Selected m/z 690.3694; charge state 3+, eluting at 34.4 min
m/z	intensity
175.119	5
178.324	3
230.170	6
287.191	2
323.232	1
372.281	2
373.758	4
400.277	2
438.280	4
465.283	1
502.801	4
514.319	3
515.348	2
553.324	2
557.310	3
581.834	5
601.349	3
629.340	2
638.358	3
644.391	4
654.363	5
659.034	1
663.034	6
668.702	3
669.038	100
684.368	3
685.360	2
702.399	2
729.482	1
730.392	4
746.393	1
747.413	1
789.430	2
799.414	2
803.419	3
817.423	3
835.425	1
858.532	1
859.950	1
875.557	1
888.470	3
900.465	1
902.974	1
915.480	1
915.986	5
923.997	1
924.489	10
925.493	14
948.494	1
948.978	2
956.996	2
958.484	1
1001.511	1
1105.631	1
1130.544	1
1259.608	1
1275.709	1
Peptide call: [TMT6plex]-GLNSESM[Oxidation]TEETLK[TMT6plex]R, probability 99%
Elemental formula: C80[13C]8H151N21[15N]2O31S
Calculated mass: 2068.0876 Da
Error: -0.6 ppm
Explained intensity: 66%
Backbone bonds with an ion: 12 of 13
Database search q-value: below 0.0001
Protein match: Carbamoyl-phosphate synthase [ammonia], mitochondrial (CPS1, P31327)
Protein positions: 893-906
Organism: Homo sapiens
Precursor neutral mass: 2068.086 Da
Peak identities: {"175.119": "y1", "230.170": "tag ion", "287.191": "b1", "323.232": "y3(2+)", "372.281": "a2", "373.758": "y4(2+)", "400.277": "b2", "438.280": "y5(2+)", "502.801": "y6(2+)", "514.319": "b3", "515.348": "y2-NH3", "553.324": "y7(2+)", "601.349": "b4", "669.038": "parent-CH4SO(3+)", "684.368": "parent-H2O(3+)", "702.399": "a5", "729.482": "y4-NH3", "730.392": "b5", "789.430": "a6", "799.414": "b6-H2O", "803.419": "y12-CH4SO(2+)", "817.423": "b6", "835.425": "y12(2+)", "858.532": "y5-NH3", "875.557": "y5", "900.465": "b7-CH4SO", "1001.511": "b8-CH4SO", "1105.631": "y7", "1130.544": "b9-CH4SO", "1275.709": "y9-CH4SO"}

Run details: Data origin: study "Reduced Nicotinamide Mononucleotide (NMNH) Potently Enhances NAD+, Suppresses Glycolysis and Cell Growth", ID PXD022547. Organism(s): Homo sapiens. Sample details: material: cultured cells. The proteins were cleaved with trypsin. Peptides were fragmented with HCD and the spectra were recorded on Orbitrap Fusion Lumos.